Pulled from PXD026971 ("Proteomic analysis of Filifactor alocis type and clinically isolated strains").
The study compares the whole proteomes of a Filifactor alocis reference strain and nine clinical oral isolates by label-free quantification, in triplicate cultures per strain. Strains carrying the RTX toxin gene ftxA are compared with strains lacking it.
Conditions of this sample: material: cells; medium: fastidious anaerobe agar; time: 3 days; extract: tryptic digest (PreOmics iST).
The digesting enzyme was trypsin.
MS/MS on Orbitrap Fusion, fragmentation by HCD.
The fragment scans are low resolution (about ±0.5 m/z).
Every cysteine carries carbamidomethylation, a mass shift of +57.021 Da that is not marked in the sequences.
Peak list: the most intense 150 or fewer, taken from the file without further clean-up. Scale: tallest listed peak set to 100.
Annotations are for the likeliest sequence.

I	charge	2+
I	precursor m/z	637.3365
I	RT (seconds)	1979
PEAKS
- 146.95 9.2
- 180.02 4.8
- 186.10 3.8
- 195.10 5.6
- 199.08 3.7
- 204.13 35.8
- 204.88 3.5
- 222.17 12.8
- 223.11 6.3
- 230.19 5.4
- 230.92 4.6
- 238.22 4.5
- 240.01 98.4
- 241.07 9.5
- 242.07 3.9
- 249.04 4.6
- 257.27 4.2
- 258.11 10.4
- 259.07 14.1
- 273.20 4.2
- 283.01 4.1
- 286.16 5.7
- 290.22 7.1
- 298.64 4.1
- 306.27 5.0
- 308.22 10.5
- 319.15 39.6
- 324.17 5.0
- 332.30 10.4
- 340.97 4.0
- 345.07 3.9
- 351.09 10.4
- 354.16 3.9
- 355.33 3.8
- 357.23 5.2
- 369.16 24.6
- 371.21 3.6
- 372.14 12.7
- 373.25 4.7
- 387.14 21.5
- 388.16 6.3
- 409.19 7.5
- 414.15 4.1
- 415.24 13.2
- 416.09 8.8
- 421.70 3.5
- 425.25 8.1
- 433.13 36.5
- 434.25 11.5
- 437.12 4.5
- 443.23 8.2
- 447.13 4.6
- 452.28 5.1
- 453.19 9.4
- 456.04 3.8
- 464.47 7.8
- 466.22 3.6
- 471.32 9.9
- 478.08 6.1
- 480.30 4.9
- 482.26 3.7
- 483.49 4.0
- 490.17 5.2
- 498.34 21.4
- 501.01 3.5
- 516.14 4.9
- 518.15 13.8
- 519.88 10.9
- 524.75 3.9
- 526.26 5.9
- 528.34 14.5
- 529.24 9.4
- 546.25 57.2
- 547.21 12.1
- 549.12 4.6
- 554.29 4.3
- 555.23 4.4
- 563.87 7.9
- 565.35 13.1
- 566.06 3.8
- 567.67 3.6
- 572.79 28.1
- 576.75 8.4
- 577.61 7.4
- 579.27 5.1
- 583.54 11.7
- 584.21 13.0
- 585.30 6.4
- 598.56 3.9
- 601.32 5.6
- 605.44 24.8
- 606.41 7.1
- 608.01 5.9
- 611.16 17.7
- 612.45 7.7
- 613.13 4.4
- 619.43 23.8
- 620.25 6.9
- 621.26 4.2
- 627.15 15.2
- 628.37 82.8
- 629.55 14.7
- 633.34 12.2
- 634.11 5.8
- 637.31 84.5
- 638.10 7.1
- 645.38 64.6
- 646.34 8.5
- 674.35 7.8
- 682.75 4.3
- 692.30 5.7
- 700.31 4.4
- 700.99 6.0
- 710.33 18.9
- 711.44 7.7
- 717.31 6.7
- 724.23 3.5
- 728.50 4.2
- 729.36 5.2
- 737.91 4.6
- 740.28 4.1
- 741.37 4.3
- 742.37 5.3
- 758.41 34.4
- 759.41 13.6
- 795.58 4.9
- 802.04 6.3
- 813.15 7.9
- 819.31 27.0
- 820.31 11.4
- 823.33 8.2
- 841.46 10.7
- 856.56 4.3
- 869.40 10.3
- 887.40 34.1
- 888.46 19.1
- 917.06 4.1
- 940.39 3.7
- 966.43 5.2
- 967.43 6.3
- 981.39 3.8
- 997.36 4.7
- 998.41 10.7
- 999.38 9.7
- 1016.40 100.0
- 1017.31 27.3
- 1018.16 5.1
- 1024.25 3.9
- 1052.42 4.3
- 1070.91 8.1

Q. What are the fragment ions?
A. 146.95 [y1 +K]; 204.13 [y2 +G]; 319.15 [y3 +D]; 433.13 [y4 +N]; 546.25 [y5 +L]; 645.38 [y6 +V]; 758.41 [y7 +I]; 887.40 [y8 +E]; 1016.40 [y9 +E]; 572.79 [y10++ +K]; 258.11 [b2 +EK]; 387.14 [b3 +E]; 516.14 [b4 +E]; 841.46 [b7 +IVL]; 186.10 [y2-H2O]; 741.37 [y7-NH3]; 869.40 [y8-H2O]; 240.01 [b2-H2O]; 369.16 [b3-H2O]; 710.33 [b6-H2O]; 823.33 [b7-H2O]; 230.19 [a2]; 628.37 [p-H2O++]; 388.16 [b3 iso1]; 434.25 [y4 iso1]; 547.21 [y5 iso1]; 646.34 [y6 iso1]; 711.44 [b6-H2O iso1]; 759.41 [y7 iso1]; 888.46 [y8 iso1]; 1017.31 [y9 iso1]

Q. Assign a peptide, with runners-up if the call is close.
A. {"EKEEIVLNDGK": "near certain, 99%"}